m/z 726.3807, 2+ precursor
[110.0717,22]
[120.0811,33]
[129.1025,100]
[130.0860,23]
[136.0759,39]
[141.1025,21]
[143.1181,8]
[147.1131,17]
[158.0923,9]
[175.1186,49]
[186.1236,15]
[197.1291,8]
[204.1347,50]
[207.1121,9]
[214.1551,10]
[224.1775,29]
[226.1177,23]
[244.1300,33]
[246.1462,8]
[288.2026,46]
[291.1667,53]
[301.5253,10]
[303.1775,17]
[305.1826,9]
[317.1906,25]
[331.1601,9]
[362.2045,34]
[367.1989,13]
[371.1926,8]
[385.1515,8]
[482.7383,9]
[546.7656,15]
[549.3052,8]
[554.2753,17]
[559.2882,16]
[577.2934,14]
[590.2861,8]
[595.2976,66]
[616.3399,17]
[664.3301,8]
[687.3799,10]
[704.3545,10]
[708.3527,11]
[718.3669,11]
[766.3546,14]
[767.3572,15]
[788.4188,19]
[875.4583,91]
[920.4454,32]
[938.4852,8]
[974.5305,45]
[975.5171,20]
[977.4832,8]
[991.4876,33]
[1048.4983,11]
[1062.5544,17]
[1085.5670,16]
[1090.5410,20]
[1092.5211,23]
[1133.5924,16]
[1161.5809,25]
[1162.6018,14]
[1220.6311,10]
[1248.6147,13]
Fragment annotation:
175.12 → y1 +R
317.19 → y3 +AA
616.34 → y6 +ALD
687.38 → y7 +A
788.42 → y8 +T
875.46 → y9 +S
974.53 → y10 +V
577.29 → b5
664.33 → b6 +S
158.09 → y1-NH3
559.29 → b5-H2O
595.30 → b12-NH3^2+
207.11 → a2
549.31 → a5
226.12 → TAA-H2O internal
244.13 → TAA internal
331.16 → SDK internal
371.19 → AALD internal
120.08 → imm F
Possible sequences:
1) FSDKVSTAALDAAR, probability 99%
Calculated mass: 1450.7416 Da
Error: +3.6 ppm
Matched intensity: 35%
Bonds covered: 7 of 13
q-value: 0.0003
Precursor neutral mass: 1450.747 Da

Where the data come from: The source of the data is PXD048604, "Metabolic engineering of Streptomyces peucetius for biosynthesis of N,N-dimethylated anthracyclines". Taxonomy: Streptomyces peucetius subsp. caesius. The digest was prepared with trypsin. Which instrument and fragmentation? Q Exactive HF and HCD.